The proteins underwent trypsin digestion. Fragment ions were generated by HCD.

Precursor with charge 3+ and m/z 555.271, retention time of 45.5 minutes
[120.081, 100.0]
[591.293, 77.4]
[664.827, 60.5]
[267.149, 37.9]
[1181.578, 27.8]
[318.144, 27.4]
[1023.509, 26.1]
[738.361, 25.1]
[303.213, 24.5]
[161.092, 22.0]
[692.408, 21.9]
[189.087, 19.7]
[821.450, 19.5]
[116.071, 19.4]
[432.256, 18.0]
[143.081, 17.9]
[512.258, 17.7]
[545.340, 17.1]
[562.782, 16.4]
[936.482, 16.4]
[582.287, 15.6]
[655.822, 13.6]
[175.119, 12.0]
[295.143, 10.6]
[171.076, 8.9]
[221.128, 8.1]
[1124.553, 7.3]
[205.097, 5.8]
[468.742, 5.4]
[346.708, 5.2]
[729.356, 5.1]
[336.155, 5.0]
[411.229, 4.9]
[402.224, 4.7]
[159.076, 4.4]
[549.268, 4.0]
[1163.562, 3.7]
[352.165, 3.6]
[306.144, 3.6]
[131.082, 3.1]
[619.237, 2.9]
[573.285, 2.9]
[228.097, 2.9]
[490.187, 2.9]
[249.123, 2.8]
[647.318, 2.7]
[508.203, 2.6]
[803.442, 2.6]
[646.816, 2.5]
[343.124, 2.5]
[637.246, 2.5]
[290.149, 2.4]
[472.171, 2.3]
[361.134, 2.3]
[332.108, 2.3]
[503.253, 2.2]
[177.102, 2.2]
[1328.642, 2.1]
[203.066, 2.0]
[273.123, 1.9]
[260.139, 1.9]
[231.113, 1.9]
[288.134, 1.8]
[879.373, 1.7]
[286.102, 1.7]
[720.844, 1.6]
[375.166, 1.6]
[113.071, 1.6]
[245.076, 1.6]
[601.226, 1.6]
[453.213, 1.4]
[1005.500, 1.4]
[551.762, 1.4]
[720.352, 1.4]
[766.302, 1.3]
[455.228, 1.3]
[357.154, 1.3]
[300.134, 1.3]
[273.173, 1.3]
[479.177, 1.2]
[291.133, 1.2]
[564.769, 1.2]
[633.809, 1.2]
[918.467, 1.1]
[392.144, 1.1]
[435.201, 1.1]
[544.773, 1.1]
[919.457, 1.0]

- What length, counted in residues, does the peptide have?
  Peptide length = 14 residues.

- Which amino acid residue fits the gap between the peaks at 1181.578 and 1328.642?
  Gap 147.064: phenylalanine (F), residue mass 147.068.

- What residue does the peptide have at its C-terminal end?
  Arginine, symbol R.

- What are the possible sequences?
  STFFGTSDEFIEKR - confident

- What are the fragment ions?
  Imm-F	120.081
internal GT-CO	131.082
internal GT	159.076
a2	161.092
b2-H2O	171.076
y1	175.119
internal FG-CO	177.102
b2	189.087
internal SD	203.066
internal FG	205.097
internal TF-CO	221.128
internal TF-H2O	231.113
internal DE	245.076
internal TF	249.123
internal FF-CO	267.149
y4^2+	273.173
internal FGT-H2O	288.134
internal FF	295.143
y2	303.213
internal FGT	306.144
b3-H2O	318.144
internal SDE	332.108
b3	336.155
y5^2+	346.708
internal FFG	352.165
internal GTSD	361.134
internal DEF	392.144
y6-H2O^2+	402.224
y6^2+	411.229
y3	432.256
internal TFFG	453.213
y7^2+	468.742
internal SDEF	479.177
y8-H2O^2+	503.253
y8^2+	512.258
y4	545.340
p-H2O^3+	549.268
y9^2+	562.782
y10-H2O^2+	582.287
y10^2+	591.293
y11-H2O^2+	655.822
y11^2+	664.827
y5	692.408
y12-H2O^2+	729.356
y12^2+	738.361
y6-H2O	803.442
y6	821.450
y7-H2O	918.467
y7-NH3	919.457
y7	936.482
y8-H2O	1005.500
y8	1023.509
y9	1124.553
y10-H2O	1163.562
y10	1181.578
y11	1328.642

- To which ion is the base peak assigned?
  m/z 120.081 is identified as Imm-F, representing the immonium ion of phenylalanine.

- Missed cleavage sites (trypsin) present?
  The count is 1, after K13.